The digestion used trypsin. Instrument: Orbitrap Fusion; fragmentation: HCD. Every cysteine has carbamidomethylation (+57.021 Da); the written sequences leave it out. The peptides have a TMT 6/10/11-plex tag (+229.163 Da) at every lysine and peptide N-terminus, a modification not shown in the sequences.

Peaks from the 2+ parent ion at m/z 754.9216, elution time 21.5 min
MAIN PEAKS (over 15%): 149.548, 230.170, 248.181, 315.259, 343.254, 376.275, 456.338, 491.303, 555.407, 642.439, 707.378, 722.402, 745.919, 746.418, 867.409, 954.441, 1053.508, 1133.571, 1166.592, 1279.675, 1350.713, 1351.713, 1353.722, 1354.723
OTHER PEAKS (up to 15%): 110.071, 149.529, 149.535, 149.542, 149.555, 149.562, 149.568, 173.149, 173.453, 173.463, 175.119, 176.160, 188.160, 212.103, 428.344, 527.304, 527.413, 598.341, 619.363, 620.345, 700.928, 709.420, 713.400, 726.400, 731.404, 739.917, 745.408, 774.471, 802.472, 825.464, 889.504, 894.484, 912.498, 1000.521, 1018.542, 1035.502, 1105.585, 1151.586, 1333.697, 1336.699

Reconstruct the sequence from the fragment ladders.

Precursor m/z 754.9216 at 2+ works out to 1507.829 Da neutral mass.

The y series is read from the C-terminus and starts from water plus a proton (19.018):
y1 376.275: +357.257 = K(+229.16)
y2 491.303: +115.028 = D
y3 620.345: +129.042 = E
y4 707.378: +87.033 = S
y5 867.409: +160.031 = C(+57.02)
y6 954.441: +87.032 = S
y7 1053.508: +99.067 = V
y8 1166.592: +113.084 = L/I
Intact peptide (MH+) less the final y ion: 342.24 = L/I with the terminal +229.16

b series, read from the N-terminus, beginning at a proton (1.007):
b1 343.254: +342.247 = L/I with the terminal +229.16
b2 456.338: +113.084 = L/I
b3 555.407: +99.069 = V
b4 642.439: +87.032 = S
b5 802.472: +160.033 = C(+57.02)
b6 889.504: +87.032 = S
b7 1018.542: +129.038 = E
b8 1133.571: +115.029 = D
Between the last b ion and the whole peptide (MH+ - H2O): 357.25 = K(+229.16)

Sequence matched: LIVSCSEDK (theoretical mass 1507.832 Da). Telling L from I takes more than these masses.

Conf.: 0.99
Annotation: tag ion = 230.17, a1 = 315.26, b1 = 343.25, y1 = 376.28, a2 = 428.34, b2 = 456.34, y2 = 491.30, a3 = 527.41, b3 = 555.41, y3 = 620.35, b4 = 642.44, y4 = 707.38, prec-H2O++ = 745.92, prec-H2O++ 13C = 746.42, a5 = 774.47, b5 = 802.47, y5 = 867.41, b6 = 889.50, y6 = 954.44, b7 = 1018.54, y7-H2O = 1035.50, y7 = 1053.51, b8 = 1133.57, y8 = 1166.59